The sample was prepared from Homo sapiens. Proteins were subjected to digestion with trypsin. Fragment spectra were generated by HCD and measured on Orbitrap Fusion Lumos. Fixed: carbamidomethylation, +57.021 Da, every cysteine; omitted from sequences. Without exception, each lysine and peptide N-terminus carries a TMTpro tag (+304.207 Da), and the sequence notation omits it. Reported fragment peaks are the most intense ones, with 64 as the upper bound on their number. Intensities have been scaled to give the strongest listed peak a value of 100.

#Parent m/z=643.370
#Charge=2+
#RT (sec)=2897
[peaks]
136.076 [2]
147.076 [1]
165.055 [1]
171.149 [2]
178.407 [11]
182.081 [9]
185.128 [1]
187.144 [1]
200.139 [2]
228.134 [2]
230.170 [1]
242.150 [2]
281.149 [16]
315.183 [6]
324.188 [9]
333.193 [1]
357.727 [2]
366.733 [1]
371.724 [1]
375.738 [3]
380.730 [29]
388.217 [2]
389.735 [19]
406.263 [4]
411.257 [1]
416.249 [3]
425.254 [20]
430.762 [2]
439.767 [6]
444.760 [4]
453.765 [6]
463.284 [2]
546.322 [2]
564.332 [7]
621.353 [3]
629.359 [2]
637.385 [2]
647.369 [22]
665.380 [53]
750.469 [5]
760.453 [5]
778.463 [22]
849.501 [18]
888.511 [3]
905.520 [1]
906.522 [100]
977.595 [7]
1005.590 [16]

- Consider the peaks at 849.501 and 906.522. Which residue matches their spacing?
  Taking the difference yields 57.021, in agreement with glycine (G), residue mass 57.021.

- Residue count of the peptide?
  It has 10 residues.

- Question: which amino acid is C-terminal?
  It is tyrosine (Y).

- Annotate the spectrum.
  y1 = 182.081; y2 = 281.149; b1 = 406.263; b2 = 463.284; b3 = 564.332; b4 = 665.380; b5 = 778.463; b6 = 849.501; b7 = 906.522; b8 = 1005.590; b3-H2O = 546.322; b4-H2O = 647.369; b5-H2O = 760.453; b7-H2O = 888.511; a4 = 637.385; a5 = 750.469; a8 = 977.595; int. IA = 185.128; int. AGV = 228.134; int. IAG = 242.150; imm(Y) = 136.076

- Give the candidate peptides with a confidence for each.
  TGTTIAGVVY
Estimated confidence: confident, 99%

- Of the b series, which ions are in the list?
  b1, b2, b3, b4, b5, b6, b7 and b8.

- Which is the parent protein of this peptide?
  Proteasome subunit beta type-7 (PSMB7, Q99436), residues 42 to 51.

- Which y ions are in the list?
  y1 and y2.